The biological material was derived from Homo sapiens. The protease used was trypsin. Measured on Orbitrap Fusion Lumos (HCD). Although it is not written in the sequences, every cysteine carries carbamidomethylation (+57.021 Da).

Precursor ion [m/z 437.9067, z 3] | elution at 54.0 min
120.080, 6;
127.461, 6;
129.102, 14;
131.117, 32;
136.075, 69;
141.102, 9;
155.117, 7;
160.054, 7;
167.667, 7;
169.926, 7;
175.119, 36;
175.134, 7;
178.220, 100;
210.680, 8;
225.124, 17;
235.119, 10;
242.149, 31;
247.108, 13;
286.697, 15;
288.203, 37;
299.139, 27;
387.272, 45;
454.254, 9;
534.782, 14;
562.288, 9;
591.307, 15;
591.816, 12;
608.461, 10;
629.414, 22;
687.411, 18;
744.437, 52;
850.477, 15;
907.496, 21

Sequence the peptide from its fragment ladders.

The 3+ precursor ion, m/z 437.9067, has neutral mass 1310.698 Da.

y ladder (C-terminus first), start = water + proton (19.018):
y1 175.119: +156.101 = R
y2 288.203: +113.084 = L/I
y3 387.272: +99.069 = V
y? 629.414: +242.142 = tentatively E + L/I, or K + N, order unknown
y? 744.437: +115.023 = D
y? 907.496: +163.059 = Y
Subtracting the last y ion from MH+: 404.21 = an open gap

Result: {404.21}YD{242.142}VLR, incomplete where a mass is shown. L stands for leucine or isoleucine, which have the same mass.

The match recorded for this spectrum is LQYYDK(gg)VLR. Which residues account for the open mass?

LQY accounts for the 404.21 gap (calc. 404.206).
K(gg) accounts for the 242.142 gap (calc. 242.138).
Peptide mass: 1310.698 Da (calculated).

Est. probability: 99%
Peak annotations: 136.075 -> immonium Y, 175.119 -> y1, 225.124 -> b2-NH3, 242.149 -> b2, 288.203 -> y2, 387.272 -> y3, 454.254 -> y6++, 591.307 -> y8-NH3++, 629.414 -> y4, 744.437 -> y5, 907.496 -> y6